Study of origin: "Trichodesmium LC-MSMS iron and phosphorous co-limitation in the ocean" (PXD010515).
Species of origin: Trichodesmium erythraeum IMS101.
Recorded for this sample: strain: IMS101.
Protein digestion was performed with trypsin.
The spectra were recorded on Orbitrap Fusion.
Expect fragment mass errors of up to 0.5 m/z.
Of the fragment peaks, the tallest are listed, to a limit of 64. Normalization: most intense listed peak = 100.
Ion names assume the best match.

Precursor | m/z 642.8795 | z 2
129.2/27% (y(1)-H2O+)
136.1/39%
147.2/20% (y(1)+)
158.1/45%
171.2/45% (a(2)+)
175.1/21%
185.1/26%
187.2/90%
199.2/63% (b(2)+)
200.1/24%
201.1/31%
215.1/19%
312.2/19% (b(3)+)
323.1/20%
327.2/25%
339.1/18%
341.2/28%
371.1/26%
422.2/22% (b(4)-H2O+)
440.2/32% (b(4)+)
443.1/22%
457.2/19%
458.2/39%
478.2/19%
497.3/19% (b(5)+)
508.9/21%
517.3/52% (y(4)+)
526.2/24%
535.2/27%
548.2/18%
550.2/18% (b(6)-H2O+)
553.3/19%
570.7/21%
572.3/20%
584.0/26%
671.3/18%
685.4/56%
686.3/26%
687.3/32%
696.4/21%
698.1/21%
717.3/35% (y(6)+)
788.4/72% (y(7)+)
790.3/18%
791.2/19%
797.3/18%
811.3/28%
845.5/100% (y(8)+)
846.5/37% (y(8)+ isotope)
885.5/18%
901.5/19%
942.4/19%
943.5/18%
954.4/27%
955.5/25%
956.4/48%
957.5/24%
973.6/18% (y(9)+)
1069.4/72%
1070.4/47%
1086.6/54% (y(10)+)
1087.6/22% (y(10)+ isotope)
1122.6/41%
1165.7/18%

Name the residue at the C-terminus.
Lysine, symbol K.

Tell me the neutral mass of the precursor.
1283.744 Da, obtained as 2 × (m/z − 1.00728).

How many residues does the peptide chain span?
Peptide length = 12 residues.

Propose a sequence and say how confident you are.
- VVLQGATVEQIK | 99%